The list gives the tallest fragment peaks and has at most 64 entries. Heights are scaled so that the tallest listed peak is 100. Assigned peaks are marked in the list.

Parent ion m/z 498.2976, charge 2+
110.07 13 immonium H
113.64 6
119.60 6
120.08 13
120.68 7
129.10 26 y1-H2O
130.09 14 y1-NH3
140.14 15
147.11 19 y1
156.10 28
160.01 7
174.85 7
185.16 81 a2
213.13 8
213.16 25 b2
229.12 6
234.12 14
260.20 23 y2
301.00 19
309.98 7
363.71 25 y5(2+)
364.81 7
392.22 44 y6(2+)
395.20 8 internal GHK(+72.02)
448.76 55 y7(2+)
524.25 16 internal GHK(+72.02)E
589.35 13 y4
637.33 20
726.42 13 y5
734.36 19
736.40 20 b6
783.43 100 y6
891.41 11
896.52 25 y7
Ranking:
#1 VLGHK(+72.02)ELK, 0.90
Modified residues: lactylation on K5 | Elemental formula: C45H78N12O13 | Calculated mass: 994.5811 Da | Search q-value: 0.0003 | Precursor neutral mass: 994.581 Da | Order not fixed by the main ion series: K5-E6

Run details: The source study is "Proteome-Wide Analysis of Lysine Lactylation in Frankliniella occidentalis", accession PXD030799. The sample was obtained from Frankliniella sp. BIOUG14947-G11. Digestion enzyme: trypsin. Run on Q Exactive HF, fragmented with HCD.